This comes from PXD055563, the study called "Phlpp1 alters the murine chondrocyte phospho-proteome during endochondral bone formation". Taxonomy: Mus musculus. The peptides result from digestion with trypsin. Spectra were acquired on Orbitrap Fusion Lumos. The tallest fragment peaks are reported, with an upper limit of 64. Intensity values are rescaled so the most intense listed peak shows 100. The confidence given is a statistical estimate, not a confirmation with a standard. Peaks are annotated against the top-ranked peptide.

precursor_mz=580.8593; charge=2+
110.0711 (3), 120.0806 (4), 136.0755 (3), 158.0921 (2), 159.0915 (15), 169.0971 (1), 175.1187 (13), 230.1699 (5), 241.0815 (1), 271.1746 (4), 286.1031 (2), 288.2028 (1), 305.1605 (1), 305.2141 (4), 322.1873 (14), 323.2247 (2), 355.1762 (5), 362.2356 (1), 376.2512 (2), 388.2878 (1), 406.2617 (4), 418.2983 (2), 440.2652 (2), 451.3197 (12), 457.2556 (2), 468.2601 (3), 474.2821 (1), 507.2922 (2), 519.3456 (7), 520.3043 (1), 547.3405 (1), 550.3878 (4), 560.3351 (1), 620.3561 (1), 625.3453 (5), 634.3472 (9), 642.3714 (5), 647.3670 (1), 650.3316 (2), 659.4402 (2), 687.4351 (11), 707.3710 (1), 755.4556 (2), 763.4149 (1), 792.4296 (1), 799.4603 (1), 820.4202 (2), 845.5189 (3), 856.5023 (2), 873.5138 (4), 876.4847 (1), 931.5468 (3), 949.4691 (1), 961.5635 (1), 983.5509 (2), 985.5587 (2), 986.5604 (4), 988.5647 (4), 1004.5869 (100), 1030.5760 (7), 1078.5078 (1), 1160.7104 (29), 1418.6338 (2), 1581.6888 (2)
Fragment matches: 175.1187 = y1+ | 288.2028 = y2+ | 474.2821 = y3+ | 642.3714 = y5+ | 755.4556 = y6+ | 406.2617 = b1+ | 519.3456 = b2+ | 687.4351 = b4+ | 873.5138 = b5+ | 158.0921 = y1-NH3+ | 271.1746 = y2-NH3+ | 457.2556 = y3-NH3+ | 625.3453 = y5-NH3+ | 659.4402 = a4+ | 845.5189 = a5+ | 1160.7104 = parent+ | 355.1762 = internal-PAW | 468.2601 = internal-LPAW | 159.0915 = W immonium | 305.2141 = intact tag
Top hit: [TMTpro]-TLPAWIR
Posterior probability: 99%
Elemental formula: C49[13C]7H90N12[15N]2O12
Theoretical neutral mass: 1159.7038 Da
Precursor mass error: +0.2 ppm
Share of listed intensity explained: 36%
Backbone bonds with an ion: 5 of 6
Taxon: Mus musculus
Observed mass: 1159.704 Da
Residues the ladder does not order: P3-A4